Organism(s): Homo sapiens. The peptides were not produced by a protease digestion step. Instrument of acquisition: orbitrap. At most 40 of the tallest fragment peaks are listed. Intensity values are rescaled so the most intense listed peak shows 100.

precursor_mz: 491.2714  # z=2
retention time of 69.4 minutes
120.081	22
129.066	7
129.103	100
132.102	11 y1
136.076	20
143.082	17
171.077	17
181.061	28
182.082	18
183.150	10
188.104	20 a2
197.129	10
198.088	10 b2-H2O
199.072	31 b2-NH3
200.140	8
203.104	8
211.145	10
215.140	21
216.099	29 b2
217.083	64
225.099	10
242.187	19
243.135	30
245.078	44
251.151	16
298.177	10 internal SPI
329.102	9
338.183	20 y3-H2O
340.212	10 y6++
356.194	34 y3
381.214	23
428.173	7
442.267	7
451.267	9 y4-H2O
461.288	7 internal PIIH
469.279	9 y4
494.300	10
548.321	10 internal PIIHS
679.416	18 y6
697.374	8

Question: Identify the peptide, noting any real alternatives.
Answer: NTSPIIHSI
Estimated confidence: 99%